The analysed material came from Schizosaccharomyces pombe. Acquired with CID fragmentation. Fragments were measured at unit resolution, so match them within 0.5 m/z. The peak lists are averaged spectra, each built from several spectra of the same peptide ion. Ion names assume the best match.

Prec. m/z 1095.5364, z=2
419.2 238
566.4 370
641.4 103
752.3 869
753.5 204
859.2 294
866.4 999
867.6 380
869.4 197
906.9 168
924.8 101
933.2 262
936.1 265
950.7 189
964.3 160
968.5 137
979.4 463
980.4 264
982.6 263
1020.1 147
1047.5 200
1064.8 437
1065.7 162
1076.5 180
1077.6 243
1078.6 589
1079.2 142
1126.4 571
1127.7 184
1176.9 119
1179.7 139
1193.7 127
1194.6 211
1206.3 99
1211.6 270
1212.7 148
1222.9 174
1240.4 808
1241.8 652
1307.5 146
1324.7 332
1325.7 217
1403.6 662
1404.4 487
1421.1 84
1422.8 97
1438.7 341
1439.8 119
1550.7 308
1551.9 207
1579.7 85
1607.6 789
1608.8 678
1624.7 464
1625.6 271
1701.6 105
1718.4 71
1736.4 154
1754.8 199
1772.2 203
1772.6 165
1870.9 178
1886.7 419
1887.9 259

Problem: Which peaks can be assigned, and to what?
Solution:
419.2 y3
566.4 y4
752.3 y5
866.4 y6
979.4 y7
1126.4 y8
1240.4 y9
1403.6 y10
1550.7 y11
1607.6 y12
982.6 y15 2+
950.7 b8
1211.6 b10
1324.7 b11
1438.7 b12
1624.7 b13
1886.7 b15
1718.4 y13-NH3
1047.5 b9-NH3
1193.7 b10-H2O
1194.6 b10-NH3
1307.5 b11-NH3
1754.8 b14-NH3
867.6 y6 iso1
980.4 y7 iso1
1212.7 b10 iso1
1325.7 b11 iso1
1404.4 y10 iso1
1439.8 b12 iso1
1625.6 b13 iso1

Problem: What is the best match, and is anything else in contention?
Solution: ILVEQGFYNFLNWFDER
Est. probability: 0.99

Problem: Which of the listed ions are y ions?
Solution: y3, y4, y5, y6, y7, y8, y9, y10, y11, y12 and y15.